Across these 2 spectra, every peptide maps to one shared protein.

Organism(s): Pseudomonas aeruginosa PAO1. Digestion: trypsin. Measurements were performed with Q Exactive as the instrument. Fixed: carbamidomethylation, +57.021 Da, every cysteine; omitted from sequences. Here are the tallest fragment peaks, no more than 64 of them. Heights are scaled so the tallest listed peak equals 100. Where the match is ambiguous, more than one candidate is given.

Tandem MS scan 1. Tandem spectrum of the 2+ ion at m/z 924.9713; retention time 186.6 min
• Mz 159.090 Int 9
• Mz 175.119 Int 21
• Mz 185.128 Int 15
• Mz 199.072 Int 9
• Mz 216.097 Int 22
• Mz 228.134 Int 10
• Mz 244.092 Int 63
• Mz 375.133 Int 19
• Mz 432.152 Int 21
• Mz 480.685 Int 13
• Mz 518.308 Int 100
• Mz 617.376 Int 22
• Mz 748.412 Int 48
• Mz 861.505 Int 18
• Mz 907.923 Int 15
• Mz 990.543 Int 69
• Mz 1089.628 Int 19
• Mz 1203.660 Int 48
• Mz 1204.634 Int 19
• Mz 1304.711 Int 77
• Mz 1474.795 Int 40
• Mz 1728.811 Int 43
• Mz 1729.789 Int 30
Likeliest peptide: NEMGLTNVEIMVPFVR - 99%
Marked peaks:
• Mz 159.090 Int 9 [unassigned]
• Mz 175.119 Int 21 [y1]
• Mz 185.128 Int 15 [unassigned]
• Mz 199.072 Int 9 [unassigned]
• Mz 216.097 Int 22 [a2]
• Mz 228.134 Int 10 [unassigned]
• Mz 244.092 Int 63 [b2]
• Mz 375.133 Int 19 [b3]
• Mz 432.152 Int 21 [b4]
• Mz 480.685 Int 13 [unassigned]
• Mz 518.308 Int 100 [y4]
• Mz 617.376 Int 22 [y5]
• Mz 748.412 Int 48 [y6]
• Mz 861.505 Int 18 [y7]
• Mz 907.923 Int 15 [unassigned]
• Mz 990.543 Int 69 [y8]
• Mz 1089.628 Int 19 [y9]
• Mz 1203.660 Int 48 [y10]
• Mz 1204.634 Int 19 [unassigned]
• Mz 1304.711 Int 77 [y11]
• Mz 1474.795 Int 40 [y13]
• Mz 1728.811 Int 43 [unassigned]
• Mz 1729.789 Int 30 [unassigned]

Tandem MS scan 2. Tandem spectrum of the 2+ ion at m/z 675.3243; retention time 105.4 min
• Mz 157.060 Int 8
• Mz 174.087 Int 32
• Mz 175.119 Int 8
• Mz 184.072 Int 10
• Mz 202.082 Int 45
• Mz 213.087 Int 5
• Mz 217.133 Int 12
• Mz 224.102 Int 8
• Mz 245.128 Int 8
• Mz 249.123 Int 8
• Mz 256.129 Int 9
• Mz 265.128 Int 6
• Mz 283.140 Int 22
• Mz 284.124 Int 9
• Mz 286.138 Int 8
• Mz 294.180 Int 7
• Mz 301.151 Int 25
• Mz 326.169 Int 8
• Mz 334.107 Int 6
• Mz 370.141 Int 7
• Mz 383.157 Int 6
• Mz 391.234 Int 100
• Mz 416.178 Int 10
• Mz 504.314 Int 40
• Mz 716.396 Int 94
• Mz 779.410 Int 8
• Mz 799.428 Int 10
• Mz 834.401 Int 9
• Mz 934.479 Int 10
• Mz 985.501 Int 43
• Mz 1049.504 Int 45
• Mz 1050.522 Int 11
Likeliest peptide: NSVDAM(+15.99)PDLPFK - 99%
Marked peaks:
• Mz 157.060 Int 8 [unassigned]
• Mz 174.087 Int 32 [a2]
• Mz 175.119 Int 8 [unassigned]
• Mz 184.072 Int 10 [b2-H2O]
• Mz 202.082 Int 45 [b2]
• Mz 213.087 Int 5 [internal PD]
• Mz 217.133 Int 12 [internal PF-CO]
• Mz 224.102 Int 8 [unassigned]
• Mz 245.128 Int 8 [internal PF]
• Mz 249.123 Int 8 [unassigned]
• Mz 256.129 Int 9 [unassigned]
• Mz 265.128 Int 6 [unassigned]
• Mz 283.140 Int 22 [b3-H2O]
• Mz 284.124 Int 9 [b3-NH3]
• Mz 286.138 Int 8 [internal VDA]
• Mz 294.180 Int 7 [y2]
• Mz 301.151 Int 25 [b3]
• Mz 326.169 Int 8 [internal PDL]
• Mz 334.107 Int 6 [internal DAM(+15.99)]
• Mz 370.141 Int 7 [unassigned]
• Mz 383.157 Int 6 [unassigned]
• Mz 391.234 Int 100 [y3]
• Mz 416.178 Int 10 [b4]
• Mz 504.314 Int 40 [y4]
• Mz 716.396 Int 94 [y6]
• Mz 779.410 Int 8 [unassigned]
• Mz 799.428 Int 10 [unassigned]
• Mz 834.401 Int 9 [unassigned]
• Mz 934.479 Int 10 [y8]
• Mz 985.501 Int 43 [y9-CH4SO]
• Mz 1049.504 Int 45 [y9]
• Mz 1050.522 Int 11 [unassigned]

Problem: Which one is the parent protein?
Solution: Phosphoenolpyruvate synthase (ppsA, Q02KR1).

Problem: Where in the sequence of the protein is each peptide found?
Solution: NSVDAMPDLPFK (471-482), NEMGLTNVEIMVPFVR (631-646).

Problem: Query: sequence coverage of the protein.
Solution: 28 out of 791 residues (4%).